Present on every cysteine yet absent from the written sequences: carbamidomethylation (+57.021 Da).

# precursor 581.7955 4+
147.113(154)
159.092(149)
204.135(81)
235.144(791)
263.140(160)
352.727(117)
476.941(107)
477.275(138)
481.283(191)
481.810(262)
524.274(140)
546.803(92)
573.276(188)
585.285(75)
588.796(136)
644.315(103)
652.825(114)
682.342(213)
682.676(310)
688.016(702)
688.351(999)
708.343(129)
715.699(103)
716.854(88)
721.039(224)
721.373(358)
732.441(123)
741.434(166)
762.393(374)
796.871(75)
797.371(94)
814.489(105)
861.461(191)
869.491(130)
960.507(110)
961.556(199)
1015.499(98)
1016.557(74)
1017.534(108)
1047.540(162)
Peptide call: YVLRSICQQEWVGERCLK
Chance of being right: 99%
Matched intensity: 65%; Neutral mass: 2323.153 Da; Order not shown by the fragments: L3-I6, G13-L17
Assigned peaks: 147.113 (y1) | 159.092 (immonium W) | 235.144 (a2) | 263.140 (b2) | 524.274 (y8^2+) | 588.796 (y9^2+) | 644.315 (y10-NH3^2+) | 652.825 (y10^2+) | 688.016 (y16^3+) | 688.351 (y5-NH3) | 708.343 (y11-NH3^2+) | 716.854 (y11^2+) | 721.039 (y17^3+) | 721.373 (y17^3+ isotope) | 732.441 (b6) | 762.393 (y6) | 796.871 (y12^2+) | 797.371 (y12^2+ isotope) | 861.461 (y7) | 1047.540 (y8)

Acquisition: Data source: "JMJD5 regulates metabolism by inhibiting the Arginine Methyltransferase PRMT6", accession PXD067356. The study's record names Homo sapiens and Mus musculus. The sample: genotype: JMJD5 catalytically dead mutant. Proteins were digested with trypsin. Run on Orbitrap Fusion Lumos, fragmented with HCD.